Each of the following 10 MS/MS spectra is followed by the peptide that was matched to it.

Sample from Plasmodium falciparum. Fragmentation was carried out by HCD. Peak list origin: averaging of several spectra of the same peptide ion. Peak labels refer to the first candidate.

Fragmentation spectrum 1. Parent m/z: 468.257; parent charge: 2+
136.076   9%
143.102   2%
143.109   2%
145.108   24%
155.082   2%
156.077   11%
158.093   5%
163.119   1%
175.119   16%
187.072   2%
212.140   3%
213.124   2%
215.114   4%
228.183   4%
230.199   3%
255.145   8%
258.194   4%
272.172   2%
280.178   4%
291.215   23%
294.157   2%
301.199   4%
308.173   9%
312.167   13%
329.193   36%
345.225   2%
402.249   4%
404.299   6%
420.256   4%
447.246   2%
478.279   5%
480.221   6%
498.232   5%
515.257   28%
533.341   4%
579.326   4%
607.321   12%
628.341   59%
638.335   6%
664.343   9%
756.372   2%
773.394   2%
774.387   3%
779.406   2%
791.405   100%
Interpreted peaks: y6 at 628.341 | y3 at 329.193 | y5 at 515.257 | tag ion at 145.108 | y1 at 175.119 | y3-NH3 at 312.167 | b4 at 607.321 | imm Y at 136.076 | b5 at 664.343 | b1 at 308.173 | y2-NH3 at 255.145 | b3 at 478.279 | y5-NH3 at 498.232 | y1-NH3 at 158.093 | a1 at 280.178 | a4 at 579.326 | internal-GP at 155.082 | y2 at 272.172 | internal-GE at 187.072
Candidates, best first:
#1 (itraq4)-YLGEGPR	0.99

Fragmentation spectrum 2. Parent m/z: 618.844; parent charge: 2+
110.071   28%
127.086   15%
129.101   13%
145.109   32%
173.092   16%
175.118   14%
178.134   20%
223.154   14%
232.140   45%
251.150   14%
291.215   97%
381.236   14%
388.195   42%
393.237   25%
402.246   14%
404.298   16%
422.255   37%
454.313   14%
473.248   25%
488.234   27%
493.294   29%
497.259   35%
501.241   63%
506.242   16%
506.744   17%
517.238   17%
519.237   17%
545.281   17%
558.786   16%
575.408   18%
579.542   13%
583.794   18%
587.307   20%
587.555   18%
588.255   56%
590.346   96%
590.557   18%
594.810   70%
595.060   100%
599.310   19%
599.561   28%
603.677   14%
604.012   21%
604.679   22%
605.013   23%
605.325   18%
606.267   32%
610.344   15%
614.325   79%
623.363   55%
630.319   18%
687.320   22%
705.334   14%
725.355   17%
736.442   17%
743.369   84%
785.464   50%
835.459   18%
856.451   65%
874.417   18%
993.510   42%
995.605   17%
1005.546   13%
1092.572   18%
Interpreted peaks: y7 at 743.369 | y6 at 614.325 | y8 at 856.451 | y5 at 501.241 | b4 at 623.363 | y2 at 232.140 | y9 at 993.510 | y9 2+ at 497.259 | tag ion at 145.109 | imm H at 110.071 | b5 at 736.442 | y7-H2O at 725.355 | y1 at 175.118 | b2 at 381.236 | b8 at 1005.546
Candidates, best first:
#1 (itraq4)-VHIEIGPDGR	0.99

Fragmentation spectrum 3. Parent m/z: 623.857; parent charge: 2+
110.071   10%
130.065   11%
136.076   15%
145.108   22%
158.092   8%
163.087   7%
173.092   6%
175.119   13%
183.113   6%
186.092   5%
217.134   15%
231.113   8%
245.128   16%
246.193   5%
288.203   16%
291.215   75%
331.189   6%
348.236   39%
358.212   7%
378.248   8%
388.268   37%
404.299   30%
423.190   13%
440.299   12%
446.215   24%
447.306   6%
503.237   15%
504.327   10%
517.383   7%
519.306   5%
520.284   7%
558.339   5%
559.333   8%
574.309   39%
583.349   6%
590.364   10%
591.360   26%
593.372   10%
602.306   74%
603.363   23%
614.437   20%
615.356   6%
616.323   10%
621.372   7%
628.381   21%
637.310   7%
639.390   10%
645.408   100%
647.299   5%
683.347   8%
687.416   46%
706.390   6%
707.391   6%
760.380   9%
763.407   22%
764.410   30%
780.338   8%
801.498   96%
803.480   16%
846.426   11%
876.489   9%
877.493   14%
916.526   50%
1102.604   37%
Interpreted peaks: y5 at 645.408 | y7 at 801.498 | b4 at 602.306 | y8 at 916.526 | a4 at 574.309 | b2 at 446.215 | tag ion at 145.108 | y5-NH3 at 628.381 | y2 at 288.203 | b3 at 503.237 | y1 at 175.119 | b6 at 846.426 | y1-NH3 at 158.092 | internal-PFI at 358.212 | b1 at 331.189
Candidates, best first:
#1 (itraq4)-WDGVPFILR	0.99

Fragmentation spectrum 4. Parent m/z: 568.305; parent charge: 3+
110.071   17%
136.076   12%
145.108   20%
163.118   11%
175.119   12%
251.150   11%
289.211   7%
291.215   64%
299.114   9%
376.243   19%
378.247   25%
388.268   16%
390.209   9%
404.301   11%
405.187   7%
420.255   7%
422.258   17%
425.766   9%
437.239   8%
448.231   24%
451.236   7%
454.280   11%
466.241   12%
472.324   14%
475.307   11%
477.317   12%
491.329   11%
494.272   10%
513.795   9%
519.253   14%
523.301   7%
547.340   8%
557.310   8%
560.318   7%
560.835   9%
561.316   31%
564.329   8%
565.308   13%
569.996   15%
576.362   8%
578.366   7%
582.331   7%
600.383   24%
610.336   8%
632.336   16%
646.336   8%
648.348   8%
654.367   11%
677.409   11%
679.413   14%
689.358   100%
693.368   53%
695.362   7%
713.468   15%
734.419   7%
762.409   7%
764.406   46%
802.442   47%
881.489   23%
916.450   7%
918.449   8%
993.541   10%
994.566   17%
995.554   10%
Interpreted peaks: y6 at 689.358 | b5 at 693.368 | y7 at 802.442 | b6 at 764.406 | b4-H2O at 561.316 | b3-H2O at 448.231 | tag ion at 145.108 | imm H at 110.071 | y5 at 632.336 | y4 at 519.253 | imm Y at 136.076 | y1 at 175.119 | b3 at 466.241 | internal-HL at 251.150 | y3 at 390.209 | y11-H2O 2+ at 610.336 | b11-H2O 2+ at 648.348 | b7 2+ at 451.236
Candidates, best first:
#1 (itraq4)-YASINAHLGIEQSR	0.99

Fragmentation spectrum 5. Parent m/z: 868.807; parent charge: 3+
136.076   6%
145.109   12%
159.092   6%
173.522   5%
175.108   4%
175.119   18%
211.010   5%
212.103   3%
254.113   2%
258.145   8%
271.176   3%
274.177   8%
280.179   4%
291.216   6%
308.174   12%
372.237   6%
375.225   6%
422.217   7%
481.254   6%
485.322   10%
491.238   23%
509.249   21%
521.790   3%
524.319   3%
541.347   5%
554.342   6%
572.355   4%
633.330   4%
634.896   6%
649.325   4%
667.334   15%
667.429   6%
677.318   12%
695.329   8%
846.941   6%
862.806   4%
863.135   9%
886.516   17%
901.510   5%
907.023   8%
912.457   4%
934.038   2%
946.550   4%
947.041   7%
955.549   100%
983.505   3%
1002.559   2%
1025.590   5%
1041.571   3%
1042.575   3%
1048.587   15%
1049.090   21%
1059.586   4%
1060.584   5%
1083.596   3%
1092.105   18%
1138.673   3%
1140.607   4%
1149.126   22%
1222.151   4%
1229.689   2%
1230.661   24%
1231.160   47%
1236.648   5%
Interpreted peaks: y17 2+ at 955.549 | b3-H2O at 491.238 | y20 2+ at 1149.126 | y18 2+ M+1 at 1049.090 | b3 at 509.249 | y1 at 175.119 | y19 2+ at 1092.105 | y8 at 886.516 | a4 at 667.334 | y18 2+ at 1048.587 | tag ion at 145.109 | b1 at 308.174 | b4-H2O at 677.318 | precursor-NH3 3+ at 863.135 | b4 at 695.329 | y16 2+ at 907.023 | b2 at 422.217 | y17-NH3 2+ at 947.041 | y11 2+ at 634.896 | imm W at 159.092 | imm Y at 136.076 | a3 at 481.254 | y9-NH3 at 1025.590 | y5 at 541.347 | a1 at 280.179 | y20-NH3 2+ at 1140.607 | y17-H2O 2+ at 946.550 | precursor-H2O 3+ at 862.806 | y5 2+ at 271.176 | y10-NH3 at 1138.673 | y5-NH3 at 524.319 | y19-NH3 2+ at 1083.596
Candidates, best first:
#1 (itraq4)-YNSWPSSLQELLRPTFPGVIR	0.99

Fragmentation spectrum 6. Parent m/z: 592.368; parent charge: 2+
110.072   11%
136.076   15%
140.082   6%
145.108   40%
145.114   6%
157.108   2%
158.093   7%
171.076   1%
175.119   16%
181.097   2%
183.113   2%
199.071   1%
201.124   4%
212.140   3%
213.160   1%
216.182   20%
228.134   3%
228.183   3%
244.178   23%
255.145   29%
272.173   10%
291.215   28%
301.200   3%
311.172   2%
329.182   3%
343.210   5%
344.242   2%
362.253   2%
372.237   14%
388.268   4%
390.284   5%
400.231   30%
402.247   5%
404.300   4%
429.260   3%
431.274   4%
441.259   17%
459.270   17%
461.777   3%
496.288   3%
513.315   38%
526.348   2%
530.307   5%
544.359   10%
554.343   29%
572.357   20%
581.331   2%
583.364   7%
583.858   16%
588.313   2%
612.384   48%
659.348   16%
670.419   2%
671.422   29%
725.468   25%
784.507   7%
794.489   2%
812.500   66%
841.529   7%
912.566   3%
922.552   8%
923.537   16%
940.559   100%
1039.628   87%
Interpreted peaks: y9 at 940.559 | y8 at 812.500 | y6 at 612.384 | tag ion at 145.108 | y5 at 513.315 | y4 at 400.231 | b4-H2O at 554.343 | b5 at 671.422 | y2-NH3 at 255.145 | y7 at 725.468 | b1 at 244.178 | a1 at 216.182 | b4 at 572.357 | b3-H2O at 441.259 | b3 at 459.270 | precursor-NH3 2+ at 583.858 | y9-NH3 at 923.537 | y1 at 175.119 | b2 at 372.237 | y2 at 272.173 | a4 at 544.359 | y9-H2O at 922.552 | precursor-H2O 2+ at 583.364 | y1-NH3 at 158.093 | b7 at 841.529 | b6 at 784.507 | y3 at 343.210 | a3 at 431.274 | internal-SL at 201.124 | y5-NH3 at 496.288 | internal-QSL at 329.182 | y9-H2O 2+ at 461.777 | b8 at 912.566 | internal-QSL-H2O at 311.172 | a2 at 344.242 | internal-SL-H2O at 183.113 | y8-H2O at 794.489 | y1-H2O at 157.108 | internal-LV at 213.160
Candidates, best first:
#1 (itraq4)-VQSLVLGAPR	0.99

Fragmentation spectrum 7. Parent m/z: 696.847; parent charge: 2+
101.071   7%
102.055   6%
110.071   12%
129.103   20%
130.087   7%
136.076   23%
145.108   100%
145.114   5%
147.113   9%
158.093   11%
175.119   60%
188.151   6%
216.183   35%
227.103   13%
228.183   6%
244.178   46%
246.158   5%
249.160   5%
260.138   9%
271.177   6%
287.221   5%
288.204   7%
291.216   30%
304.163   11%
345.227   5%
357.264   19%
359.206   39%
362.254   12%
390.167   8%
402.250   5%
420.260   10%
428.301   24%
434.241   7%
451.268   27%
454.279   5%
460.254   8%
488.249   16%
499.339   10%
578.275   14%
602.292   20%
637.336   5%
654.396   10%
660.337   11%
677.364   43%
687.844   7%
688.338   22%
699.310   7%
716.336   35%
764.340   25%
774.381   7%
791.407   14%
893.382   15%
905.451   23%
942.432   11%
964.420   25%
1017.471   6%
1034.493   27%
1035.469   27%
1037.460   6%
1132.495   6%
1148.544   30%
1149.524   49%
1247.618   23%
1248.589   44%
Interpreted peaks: tag ion at 145.108 | y1 at 175.119 | y9 at 1149.524 | b1 at 244.178 | y5 at 677.364 | b2 at 359.206 | b5 at 716.336 | a1 at 216.183 | y8 at 1034.493 | y3 at 451.268 | y7 at 905.451 | imm Y at 136.076 | precursor-NH3 2+ at 688.338 | b4 at 602.292 | b3 at 488.249 | y6 at 791.407 | internal-PE at 227.103 | y1-NH3 at 158.093 | y5-NH3 at 660.337 | b7 at 942.432 | internal-PEY at 390.167 | a3 at 460.254 | y2 at 288.204 | y6-NH3 at 774.381 | y3-NH3 at 434.241 | precursor-H2O 2+ at 687.844 | b5-NH3 at 699.310 | y8-NH3 at 1017.471 | y9-NH3 at 1132.495 | y2-NH3 at 271.177 | imm E at 102.055
Candidates, best first:
#1 (itraq4)-VDENNPEYLR	0.99

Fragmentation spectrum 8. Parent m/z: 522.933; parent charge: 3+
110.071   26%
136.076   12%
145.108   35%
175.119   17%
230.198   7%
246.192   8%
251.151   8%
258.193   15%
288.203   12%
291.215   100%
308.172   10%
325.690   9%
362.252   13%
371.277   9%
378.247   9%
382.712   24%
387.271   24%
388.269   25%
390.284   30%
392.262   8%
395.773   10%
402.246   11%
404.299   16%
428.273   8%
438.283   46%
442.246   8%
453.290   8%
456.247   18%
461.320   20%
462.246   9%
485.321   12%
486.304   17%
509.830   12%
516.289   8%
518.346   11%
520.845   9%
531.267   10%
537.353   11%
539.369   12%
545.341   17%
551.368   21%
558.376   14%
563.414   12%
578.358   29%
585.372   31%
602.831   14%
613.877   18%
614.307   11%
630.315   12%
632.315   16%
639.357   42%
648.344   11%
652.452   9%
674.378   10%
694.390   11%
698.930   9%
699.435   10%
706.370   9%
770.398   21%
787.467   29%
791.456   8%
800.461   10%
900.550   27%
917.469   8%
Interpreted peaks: y5 at 639.357 | tag ion at 145.108 | imm H at 110.071 | y3 at 387.271 | y6 at 770.398 | y1 at 175.119 | b5-H2O at 632.315 | imm Y at 136.076 | y2 at 288.203 | y11 2+ at 630.315 | b4-H2O at 531.267 | b1 at 308.172 | b3 at 462.246 | y7 at 917.469
Candidates, best first:
#1 (itraq4)-YPGSTFMDHVLR	0.99

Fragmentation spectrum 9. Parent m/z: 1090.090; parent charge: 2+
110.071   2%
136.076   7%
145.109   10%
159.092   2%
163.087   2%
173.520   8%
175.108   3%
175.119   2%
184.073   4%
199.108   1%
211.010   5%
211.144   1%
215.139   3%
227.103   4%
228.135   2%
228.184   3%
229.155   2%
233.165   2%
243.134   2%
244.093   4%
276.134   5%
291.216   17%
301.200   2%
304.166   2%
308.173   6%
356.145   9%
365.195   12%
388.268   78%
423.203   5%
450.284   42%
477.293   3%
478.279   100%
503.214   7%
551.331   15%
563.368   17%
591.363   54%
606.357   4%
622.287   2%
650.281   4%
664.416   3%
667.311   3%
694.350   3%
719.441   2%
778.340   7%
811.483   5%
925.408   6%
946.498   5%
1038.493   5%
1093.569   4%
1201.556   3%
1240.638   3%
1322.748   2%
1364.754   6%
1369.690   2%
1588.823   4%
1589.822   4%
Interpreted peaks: b3 at 478.279 | y2 at 388.268 | b4 at 591.363 | a3 at 450.284 | a4 at 563.368 | y1 at 291.216 | y3 at 551.331 | b2 at 365.195 | tag ion at 145.109 | internal-PEE at 356.145 | internal-PEEF at 503.214 | internal-PEEFFQ at 778.340 | imm Y at 136.076 | b1 at 308.173 | b7 at 946.498 | internal-FFQ at 423.203 | internal-FQ at 276.134 | y5 at 811.483 | internal-PEEFF at 650.281 | y11 M+1 at 1589.822 | y11 at 1588.823 | internal-PE at 227.103 | b8 at 1093.569 | y4 at 664.416 | b9 at 1240.638 | internal-PE-CO at 199.108 | internal-IP at 211.144
Candidates, best first:
#1 (itraq4)-YGLIPEEFFQFLYPK(itraq4)	0.99

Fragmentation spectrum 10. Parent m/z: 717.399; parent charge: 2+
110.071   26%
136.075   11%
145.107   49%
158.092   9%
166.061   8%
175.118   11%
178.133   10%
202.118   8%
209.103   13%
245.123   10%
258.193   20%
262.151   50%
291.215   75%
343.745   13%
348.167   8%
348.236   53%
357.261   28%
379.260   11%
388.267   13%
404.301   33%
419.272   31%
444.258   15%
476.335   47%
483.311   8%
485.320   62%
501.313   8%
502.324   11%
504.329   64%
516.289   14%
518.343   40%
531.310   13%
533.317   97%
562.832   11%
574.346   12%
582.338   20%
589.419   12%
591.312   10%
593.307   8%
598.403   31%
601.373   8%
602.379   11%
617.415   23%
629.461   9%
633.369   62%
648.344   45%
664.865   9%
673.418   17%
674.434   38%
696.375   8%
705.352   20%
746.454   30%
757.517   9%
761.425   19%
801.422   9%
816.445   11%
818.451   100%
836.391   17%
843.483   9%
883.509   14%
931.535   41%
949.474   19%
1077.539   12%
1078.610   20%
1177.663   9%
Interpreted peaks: b3 at 485.320 | y2 at 262.151 | tag ion at 145.107 | b4 at 598.403 | b2 at 357.261 | y6 at 705.352 | y8 at 949.474 | y7 at 836.391 | y9 at 1077.539 | y1 at 175.118 | y2-NH3 at 245.123 | y5 at 591.312 | y1-NH3 at 158.092 | b6 at 843.483
Candidates, best first:
#1 (itraq4)-VLQLMNLTDSR	0.98